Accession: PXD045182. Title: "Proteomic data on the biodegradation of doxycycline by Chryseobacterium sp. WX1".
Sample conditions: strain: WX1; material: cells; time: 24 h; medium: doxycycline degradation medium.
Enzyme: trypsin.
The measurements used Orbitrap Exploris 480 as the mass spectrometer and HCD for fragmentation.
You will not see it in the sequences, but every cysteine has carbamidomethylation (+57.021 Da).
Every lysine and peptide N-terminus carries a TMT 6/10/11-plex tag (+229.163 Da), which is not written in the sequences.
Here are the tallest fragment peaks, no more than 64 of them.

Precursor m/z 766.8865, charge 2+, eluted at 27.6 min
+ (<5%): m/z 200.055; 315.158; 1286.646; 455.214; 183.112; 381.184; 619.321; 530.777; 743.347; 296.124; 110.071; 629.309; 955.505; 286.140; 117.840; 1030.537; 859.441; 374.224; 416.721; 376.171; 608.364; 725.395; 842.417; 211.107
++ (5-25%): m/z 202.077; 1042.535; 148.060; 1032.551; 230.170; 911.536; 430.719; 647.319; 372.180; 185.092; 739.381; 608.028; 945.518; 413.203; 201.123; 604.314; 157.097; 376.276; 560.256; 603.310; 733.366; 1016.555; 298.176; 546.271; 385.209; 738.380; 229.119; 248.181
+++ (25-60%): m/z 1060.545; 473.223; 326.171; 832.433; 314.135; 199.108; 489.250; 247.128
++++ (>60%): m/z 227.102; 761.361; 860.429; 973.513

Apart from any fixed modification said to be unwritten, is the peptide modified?
Nope.

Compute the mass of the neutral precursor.
1531.758 Da, which is the difference m/z − 1.00728 multiplied by 2.

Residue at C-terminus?
Glutamate [E].

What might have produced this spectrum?
GSDGTNVLSPEVE
Certainty: 0.99

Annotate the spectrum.
| m/z | ion |
|---|---|
| 148.060 | y1 |
| 247.128 | y2 |
| 376.171 | y3 |
| 473.223 | y4 |
| 560.256 | y5 |
| 374.224 | b2 |
| 489.250 | b3 |
| 546.271 | b4 |
| 647.319 | b5 |
| 761.361 | b6 |
| 860.429 | b7 |
| 973.513 | b8 |
| 1060.545 | b9 |
| 1286.646 | b11 |
| 229.119 | y2-H2O |
| 455.214 | y4-H2O |
| 629.309 | b5-H2O |
| 743.347 | b6-H2O |
| 842.417 | b7-H2O |
| 955.505 | b8-H2O |
| 1042.535 | b9-H2O |
| 619.321 | a5 |
| 733.366 | a6 |
| 832.433 | a7 |
| 945.518 | a8 |
| 1032.551 | a9 |
| 157.097 | internal SP-CO |
| 183.112 | internal LS-H2O |
| 185.092 | internal SP |
| 199.108 | internal PE-CO |
| 201.123 | internal LS |
| 227.102 | internal PE |
| 296.124 | internal SPE-H2O |
| 298.176 | internal LSP |
| 314.135 | internal SPE |
| 326.171 | internal PEV |
| 413.203 | internal SPEV |
| 230.170 | whole tag |